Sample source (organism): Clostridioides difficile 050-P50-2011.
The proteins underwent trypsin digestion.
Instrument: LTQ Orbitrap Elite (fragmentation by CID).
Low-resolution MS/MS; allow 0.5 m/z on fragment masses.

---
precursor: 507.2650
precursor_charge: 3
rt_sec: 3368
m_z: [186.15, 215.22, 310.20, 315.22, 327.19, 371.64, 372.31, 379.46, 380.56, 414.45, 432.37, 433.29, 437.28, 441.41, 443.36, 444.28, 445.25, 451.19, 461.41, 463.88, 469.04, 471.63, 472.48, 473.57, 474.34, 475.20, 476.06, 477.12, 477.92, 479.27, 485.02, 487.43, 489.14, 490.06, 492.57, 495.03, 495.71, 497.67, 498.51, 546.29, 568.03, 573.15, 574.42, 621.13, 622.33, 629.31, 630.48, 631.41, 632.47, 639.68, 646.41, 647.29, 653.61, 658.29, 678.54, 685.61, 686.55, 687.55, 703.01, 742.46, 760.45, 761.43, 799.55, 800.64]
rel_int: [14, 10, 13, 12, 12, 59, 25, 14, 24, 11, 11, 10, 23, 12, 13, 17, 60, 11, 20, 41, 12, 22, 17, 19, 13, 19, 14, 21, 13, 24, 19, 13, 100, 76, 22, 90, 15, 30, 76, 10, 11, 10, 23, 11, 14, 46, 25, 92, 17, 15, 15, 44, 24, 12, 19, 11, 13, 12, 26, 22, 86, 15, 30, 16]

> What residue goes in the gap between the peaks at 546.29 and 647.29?
Spacing 101.00 -> threonine (T), residue mass 101.05.

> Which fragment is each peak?
m/z 461.41: y4
m/z 574.42: y5 +L
m/z 631.41: y6 +G
m/z 760.45: y7 +E
m/z 437.28: y8++ +I
m/z 475.20: b4
m/z 546.29: b5 +A
m/z 647.29: b6 +T
m/z 445.25: b8++ +IE
m/z 444.28: y4-NH3
m/z 629.31: b6-H2O
m/z 630.48: b6-H2O isotope
m/z 632.47: y6 isotope
m/z 761.43: y7 isotope

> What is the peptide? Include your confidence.
NM[Oxidation]VNATIEGLNSLK - near certain

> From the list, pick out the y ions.
y4, y5, y6, y7 and y8.